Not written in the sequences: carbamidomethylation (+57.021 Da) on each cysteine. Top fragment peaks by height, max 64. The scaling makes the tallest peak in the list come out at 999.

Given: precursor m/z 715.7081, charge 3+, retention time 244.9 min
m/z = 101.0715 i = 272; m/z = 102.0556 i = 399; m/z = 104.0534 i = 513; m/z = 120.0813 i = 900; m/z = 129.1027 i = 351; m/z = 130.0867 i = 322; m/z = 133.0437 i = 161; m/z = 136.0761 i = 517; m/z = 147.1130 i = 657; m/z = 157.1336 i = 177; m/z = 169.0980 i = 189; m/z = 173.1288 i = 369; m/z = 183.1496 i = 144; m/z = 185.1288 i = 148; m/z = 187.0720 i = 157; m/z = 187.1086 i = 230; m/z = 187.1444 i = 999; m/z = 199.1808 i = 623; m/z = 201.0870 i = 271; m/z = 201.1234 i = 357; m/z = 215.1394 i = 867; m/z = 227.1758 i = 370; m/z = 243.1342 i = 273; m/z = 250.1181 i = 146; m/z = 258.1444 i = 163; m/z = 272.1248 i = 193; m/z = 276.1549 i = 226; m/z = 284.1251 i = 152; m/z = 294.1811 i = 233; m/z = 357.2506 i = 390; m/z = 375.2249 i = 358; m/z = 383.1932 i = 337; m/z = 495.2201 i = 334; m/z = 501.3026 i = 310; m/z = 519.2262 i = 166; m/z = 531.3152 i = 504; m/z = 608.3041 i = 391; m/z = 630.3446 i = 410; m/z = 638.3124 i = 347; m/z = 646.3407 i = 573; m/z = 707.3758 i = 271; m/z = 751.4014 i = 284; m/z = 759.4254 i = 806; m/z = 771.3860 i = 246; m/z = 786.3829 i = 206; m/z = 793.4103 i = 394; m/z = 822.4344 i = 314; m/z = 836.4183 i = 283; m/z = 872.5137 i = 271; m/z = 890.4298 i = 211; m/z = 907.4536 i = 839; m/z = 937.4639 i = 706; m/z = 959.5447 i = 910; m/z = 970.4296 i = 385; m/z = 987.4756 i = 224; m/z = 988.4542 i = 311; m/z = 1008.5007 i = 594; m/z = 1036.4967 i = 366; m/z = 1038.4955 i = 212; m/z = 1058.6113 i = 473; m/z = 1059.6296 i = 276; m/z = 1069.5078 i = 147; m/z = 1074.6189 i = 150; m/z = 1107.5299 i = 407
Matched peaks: 147.11 y1 +K; 276.15 y2 +E; 375.22 y3 +V; 531.32 y5 +GV; 646.34 y6 +D; 759.43 y7 +L; 872.51 y8 +L; 959.54 y9 +S; 1058.61 y10 +V; 215.14 b2 +TL; 519.23 b5 +SGC; 786.38 b8 +PAV; 129.10 y1-18; 130.09 y1-17; 258.14 y2-18; 970.43 b10-18; 1069.51 b11-18; 187.14 a2; 272.12 internal DGV; 383.19 internal PAVD; 102.06 Imm-E; 133.04 Imm-C(cam)
Interpretation: TLSGCPAVDSVVSLLDGVVEK (99%)
PTMs: only the fixed ones | Calculated monoisotopic mass: 2144.1035 Da | Precursor error: -0.5 ppm | Protein: E3 ubiquitin-protein transferase MAEA (MAEA, Q7L5Y9) | Position in protein: 57-77

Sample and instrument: The sample comes from Homo sapiens. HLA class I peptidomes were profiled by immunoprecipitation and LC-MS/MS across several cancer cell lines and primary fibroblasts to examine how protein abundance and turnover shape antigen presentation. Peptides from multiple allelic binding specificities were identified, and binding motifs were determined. Recorded for this sample: material: cells; extract: HLA class I bound peptides (immunoprecipitation); fraction: SCX fraction 1. The method of fragmentation was HCD.